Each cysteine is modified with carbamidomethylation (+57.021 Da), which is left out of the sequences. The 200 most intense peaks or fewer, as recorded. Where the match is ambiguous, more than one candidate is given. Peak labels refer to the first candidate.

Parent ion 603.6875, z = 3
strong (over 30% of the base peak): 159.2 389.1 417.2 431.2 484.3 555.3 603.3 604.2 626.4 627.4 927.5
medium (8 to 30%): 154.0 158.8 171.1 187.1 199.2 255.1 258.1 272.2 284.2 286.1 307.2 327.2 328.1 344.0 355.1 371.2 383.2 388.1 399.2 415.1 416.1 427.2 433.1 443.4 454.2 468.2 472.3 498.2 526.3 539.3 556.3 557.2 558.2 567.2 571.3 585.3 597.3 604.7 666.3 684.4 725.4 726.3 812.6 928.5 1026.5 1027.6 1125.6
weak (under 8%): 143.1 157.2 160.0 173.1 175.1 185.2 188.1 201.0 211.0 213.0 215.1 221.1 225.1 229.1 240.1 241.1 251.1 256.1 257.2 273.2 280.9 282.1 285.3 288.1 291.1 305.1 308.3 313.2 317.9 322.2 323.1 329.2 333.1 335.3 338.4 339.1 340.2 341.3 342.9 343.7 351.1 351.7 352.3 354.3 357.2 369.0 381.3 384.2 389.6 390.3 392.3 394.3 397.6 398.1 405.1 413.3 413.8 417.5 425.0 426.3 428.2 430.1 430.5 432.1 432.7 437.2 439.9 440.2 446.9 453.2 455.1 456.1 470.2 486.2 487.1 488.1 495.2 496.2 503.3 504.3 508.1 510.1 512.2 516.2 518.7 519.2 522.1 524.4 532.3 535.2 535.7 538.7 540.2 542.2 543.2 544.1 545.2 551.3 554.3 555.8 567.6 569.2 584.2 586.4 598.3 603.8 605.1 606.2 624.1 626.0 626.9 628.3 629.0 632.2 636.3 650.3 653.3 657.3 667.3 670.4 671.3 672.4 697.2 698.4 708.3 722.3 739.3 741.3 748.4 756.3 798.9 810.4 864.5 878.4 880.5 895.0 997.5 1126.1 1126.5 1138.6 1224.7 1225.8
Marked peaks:
y6	626.4
y5	555.3
a2	159.2
y4	484.3
y9	927.5
y3	371.2
b2	187.1
y2	272.2
b6-H2O	567.2
y8	812.6
b3	258.1
y10	1026.5
y11	1125.6
y10+i	1027.6
b5	472.3
y7	725.4
b5-H2O	454.2
y9+i	928.5
y2-NH3	255.1
b7	684.4
b6	585.3
b7-H2O	666.3
b7-H2O+i	667.3
b4	357.2
y12	1224.7
b10	997.5
Interpretation: SVAVDIVVVDSVAALVPR - 0.99
Mods: none | Chemical formula: C81H141N21O25 | Theoretical neutral mass: 1808.0407 Da | Share of listed intensity explained: 28% | Cleavages seen: 15 of 17 | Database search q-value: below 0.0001 | Order not fixed by the main ion series: S1-V2, P17-R18

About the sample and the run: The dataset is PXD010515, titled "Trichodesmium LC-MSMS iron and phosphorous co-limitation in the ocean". Sample source (organism): Trichodesmium erythraeum IMS101. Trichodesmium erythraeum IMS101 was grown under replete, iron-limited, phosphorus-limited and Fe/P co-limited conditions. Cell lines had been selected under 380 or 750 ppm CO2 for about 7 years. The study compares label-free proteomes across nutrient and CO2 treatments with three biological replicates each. The sample: strain: IMS101. Proteins were cut into peptides with trypsin. These spectra were measured on Orbitrap Fusion. Fragments were measured at unit resolution, so match them within 0.5 m/z.